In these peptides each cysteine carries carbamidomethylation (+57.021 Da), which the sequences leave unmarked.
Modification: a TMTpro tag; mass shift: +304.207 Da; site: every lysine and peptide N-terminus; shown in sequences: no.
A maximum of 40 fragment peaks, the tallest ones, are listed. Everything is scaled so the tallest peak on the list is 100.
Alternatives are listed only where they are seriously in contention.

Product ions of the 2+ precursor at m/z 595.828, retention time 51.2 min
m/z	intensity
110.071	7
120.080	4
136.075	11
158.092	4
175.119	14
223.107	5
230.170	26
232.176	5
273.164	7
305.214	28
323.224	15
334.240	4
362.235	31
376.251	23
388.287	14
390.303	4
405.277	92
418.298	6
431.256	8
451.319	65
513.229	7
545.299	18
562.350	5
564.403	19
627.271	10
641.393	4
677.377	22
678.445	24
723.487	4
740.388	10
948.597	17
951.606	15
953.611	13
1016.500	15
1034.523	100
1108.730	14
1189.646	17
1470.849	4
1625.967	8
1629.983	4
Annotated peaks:
362.235: b1
305.214: tag ion
175.119: y1
136.075: immonium Y
740.388: b4
334.240: a1
158.092: y1-NH3
First choice: GYSQIYR
Confidence: highly likely
Chemical formula: C48[13C]7H84N12[15N]2O15; Calculated mass: 1189.6416 Da; Cleavages seen: 3 of 6; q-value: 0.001; Observed mass: 1189.641 Da

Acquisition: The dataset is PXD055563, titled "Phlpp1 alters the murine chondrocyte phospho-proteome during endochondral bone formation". Origin (species): Mus musculus. Sample conditions: material: chondrocytes; extract: total protein (unenriched); fraction: 03. enzyme=trypsin. Mass spectrometer: Orbitrap Fusion Lumos.